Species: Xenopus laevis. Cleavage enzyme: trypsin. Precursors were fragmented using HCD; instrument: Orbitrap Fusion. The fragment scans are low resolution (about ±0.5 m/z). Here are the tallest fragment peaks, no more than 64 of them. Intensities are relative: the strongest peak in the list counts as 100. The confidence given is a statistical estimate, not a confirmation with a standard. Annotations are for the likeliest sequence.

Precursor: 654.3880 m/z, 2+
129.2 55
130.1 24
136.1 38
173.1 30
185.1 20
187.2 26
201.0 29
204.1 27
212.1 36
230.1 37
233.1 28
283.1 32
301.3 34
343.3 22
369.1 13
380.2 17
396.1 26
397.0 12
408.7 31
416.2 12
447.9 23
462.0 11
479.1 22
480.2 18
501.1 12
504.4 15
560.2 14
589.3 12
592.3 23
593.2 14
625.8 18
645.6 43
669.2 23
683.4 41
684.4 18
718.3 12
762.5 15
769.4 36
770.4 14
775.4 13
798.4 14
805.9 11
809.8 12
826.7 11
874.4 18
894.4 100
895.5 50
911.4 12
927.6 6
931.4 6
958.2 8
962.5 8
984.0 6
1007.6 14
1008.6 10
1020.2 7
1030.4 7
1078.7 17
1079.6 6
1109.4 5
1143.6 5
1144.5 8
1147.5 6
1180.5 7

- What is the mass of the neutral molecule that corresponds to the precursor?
  Neutral mass: 1306.761 Da; formula: (m/z − 1.00728) × 2.

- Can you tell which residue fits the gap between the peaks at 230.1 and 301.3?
  It works out to 71.2, which fits alanine (A) (residue mass 71.0).

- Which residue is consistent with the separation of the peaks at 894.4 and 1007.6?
  A gap of 113.2 fits leucine or isoleucine (L/I), residue mass 113.1.

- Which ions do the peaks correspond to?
  129.2 = y1-H2O, 187.2 = y2-NH3, 204.1 = y2, 212.1 = b2-H2O, 230.1 = b2, 283.1 = b3-H2O, 301.3 = b3, 396.1 = b4-H2O, 416.2 = y4, 447.9 = y9++, 504.4 = y10++, 645.6 = precursor-H2O++, 683.4 = y7, 684.4 = y7 13C, 775.4 = b8-H2O, 874.4 = b9-H2O, 894.4 = y9, 895.5 = y9 13C, 1007.6 = y10, 1008.6 = y10 13C, 1078.7 = y11, 1079.6 = y11 13C, 1143.6 = b12-H2O, 1144.5 = b12-NH3

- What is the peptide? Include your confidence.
    QTALPNPAVIVGK 99%

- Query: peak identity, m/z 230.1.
  m/z: 230.1 | Ion: b2 | Description: the first 2 residues (QT), charge 1+

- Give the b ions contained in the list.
  b2 and b3.

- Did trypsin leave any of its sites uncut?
  Count: 0.